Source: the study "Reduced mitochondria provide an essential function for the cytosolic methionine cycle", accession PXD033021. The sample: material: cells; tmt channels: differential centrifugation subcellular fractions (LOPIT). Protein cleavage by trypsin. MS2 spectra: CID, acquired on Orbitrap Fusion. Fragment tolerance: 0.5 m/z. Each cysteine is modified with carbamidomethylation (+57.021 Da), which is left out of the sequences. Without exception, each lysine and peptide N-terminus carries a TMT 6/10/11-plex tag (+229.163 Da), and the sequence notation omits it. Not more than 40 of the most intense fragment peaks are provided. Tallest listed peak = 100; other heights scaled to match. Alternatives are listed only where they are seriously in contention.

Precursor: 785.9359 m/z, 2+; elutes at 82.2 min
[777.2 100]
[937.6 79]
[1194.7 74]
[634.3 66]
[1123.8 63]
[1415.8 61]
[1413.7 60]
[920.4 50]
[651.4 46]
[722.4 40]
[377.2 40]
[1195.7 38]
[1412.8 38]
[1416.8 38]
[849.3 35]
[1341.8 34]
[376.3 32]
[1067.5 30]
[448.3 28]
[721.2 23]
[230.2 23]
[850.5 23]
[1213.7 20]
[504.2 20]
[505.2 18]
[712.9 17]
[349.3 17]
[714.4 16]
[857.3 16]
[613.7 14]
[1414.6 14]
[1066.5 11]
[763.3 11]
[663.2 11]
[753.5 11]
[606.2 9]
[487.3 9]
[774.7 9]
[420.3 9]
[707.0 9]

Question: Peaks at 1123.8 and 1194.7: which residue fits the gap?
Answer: The gap comes to 70.9. The residue that fits is alanine (A), residue mass 71.0.

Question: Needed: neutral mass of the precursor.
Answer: 1569.857 Da, where the mass equals 2 times (m/z − 1.00728).

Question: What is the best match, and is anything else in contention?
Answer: FAGESQAFQK
Probability: 0.99

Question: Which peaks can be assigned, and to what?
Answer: a1 (349.3) | y1 (376.3) | b1 (377.2) | a2 (420.3) | b2 (448.3) | b3-H2O or y2-NH3 (487.3) | y2 (504.2) | a4 (606.2) | b4 (634.3) | y3 (651.4) | b5 (721.2) | y4 (722.4) | p-H2O²⁺ (777.2) | b6 (849.3) | b7 (920.4) | y6 (937.6) | y7 (1066.5) | b8 (1067.5) | y8 (1123.8) | y9 (1194.7) | y9 13C (1195.7)

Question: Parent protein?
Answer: Rubrerythrin family protein (PAPYR_10151, A0ABQ8U6J6), residues 13 to 22.